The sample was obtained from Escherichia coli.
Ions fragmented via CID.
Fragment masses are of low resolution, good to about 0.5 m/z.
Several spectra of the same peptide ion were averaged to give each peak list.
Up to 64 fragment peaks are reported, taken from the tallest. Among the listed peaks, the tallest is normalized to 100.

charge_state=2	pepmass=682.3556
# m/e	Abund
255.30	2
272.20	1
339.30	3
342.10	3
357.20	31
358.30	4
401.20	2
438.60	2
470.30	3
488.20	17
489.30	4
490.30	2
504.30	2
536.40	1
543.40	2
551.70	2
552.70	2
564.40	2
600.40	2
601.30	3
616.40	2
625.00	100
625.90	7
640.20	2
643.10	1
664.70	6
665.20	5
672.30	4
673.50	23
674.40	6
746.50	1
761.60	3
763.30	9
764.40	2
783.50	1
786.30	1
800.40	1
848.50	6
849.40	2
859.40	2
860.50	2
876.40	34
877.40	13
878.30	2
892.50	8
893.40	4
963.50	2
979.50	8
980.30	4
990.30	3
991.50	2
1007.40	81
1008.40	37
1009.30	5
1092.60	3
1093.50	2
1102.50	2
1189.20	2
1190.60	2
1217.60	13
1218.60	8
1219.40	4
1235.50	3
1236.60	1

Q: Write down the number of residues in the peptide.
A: Residues: 11.

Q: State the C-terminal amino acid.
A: K = lysine.

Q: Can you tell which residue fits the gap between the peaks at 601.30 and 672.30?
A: The interval measures 71.00 and matches alanine (A), residue mass 71.04.

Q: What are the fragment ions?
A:
| m/z | ion |
|---|---|
| 357.20 | y3 |
| 488.20 | y4 |
| 601.30 | y5 |
| 672.30 | y6 |
| 963.50 | y8 |
| 1092.60 | y9 |
| 625.00 | y10++ |
| 763.30 | b6 |
| 876.40 | b7 |
| 1007.40 | b8 |
| 1217.60 | b10 |
| 470.30 | y4-H2O |
| 859.40 | b7-NH3 |
| 990.30 | b8-NH3 |
| 979.50 | a8 |
| 673.50 | p-H2O++ |
| 358.30 | y3 iso1 |
| 489.30 | y4 iso1 |
| 764.40 | b6 iso1 |
| 860.50 | b7-NH3 iso1 |
| 877.40 | b7 iso1 |
| 1008.40 | b8 iso1 |
| 1093.50 | y9 iso1 |
| 1218.60 | b10 iso1 |

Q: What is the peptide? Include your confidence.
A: DREYQAIMPLK
Confidence in the match: 99%

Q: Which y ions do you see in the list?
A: y3, y4, y5, y6, y8, y9 and y10.